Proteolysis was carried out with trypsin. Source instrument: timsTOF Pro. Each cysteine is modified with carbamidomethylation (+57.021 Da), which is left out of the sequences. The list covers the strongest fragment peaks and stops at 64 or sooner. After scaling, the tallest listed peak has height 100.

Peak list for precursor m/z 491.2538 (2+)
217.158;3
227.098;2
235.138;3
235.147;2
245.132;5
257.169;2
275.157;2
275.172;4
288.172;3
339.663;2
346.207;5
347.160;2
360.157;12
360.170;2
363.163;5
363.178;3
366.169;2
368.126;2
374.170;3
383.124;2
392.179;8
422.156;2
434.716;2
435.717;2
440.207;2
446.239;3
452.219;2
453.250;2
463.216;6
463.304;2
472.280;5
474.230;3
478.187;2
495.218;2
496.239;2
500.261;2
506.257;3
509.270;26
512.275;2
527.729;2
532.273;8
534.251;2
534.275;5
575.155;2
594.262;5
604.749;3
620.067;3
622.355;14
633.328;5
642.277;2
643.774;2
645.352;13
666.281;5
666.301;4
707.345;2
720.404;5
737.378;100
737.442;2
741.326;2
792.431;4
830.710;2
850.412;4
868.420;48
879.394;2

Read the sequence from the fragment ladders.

The neutral mass calculated from the precursor m/z 491.2538 and charge 2+ is 980.493 Da.

y series, C-terminal end first, starting from the mass of water plus a proton (19.018):
y? 275.172: +256.154 = a gap that fits K + Q (order open)
y? 346.207: +71.035 = A
y? 509.270: +163.063 = Y
y? 622.355: +113.085 = L/I
y? 737.378: +115.023 = D
y? 868.420: +131.042 = M
Remaining mass between the last y ion and MH+: 113.08 = L/I

b series | from N-terminus | start H+ (1.007):
b2 245.132: +244.125 = a gap that fits F + P, or L/I + M (order open)
b3 360.157: +115.025 = D
b? 707.345: +347.188 = an unread stretch
Last b ion to MH+ minus water: 256.14 = a gap that fits K + Q (order open)

So far the sequence reads LMDLYA[gap 256.154], with masses in place of the unread parts. Mass does not tell L from I, so L stands for either.

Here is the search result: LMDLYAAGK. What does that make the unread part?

The gap of 256.154 is AGK, calculated 256.154.
Calculated mass 980.500 Da; observed 980.493 Da.

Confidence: 99%
Assignments: [(737.378, "y7"), (868.420, "y8"), (509.270, "y5"), (622.355, "y6"), (360.157, "b3"), (392.179, "int DLY"), (463.216, "int DLYA"), (346.207, "y4"), (245.132, "b2"), (363.163, "int YAAG"), (275.172, "y3"), (850.412, "y8-H2O"), (707.345, "b6"), (434.716, "y8(2+)")]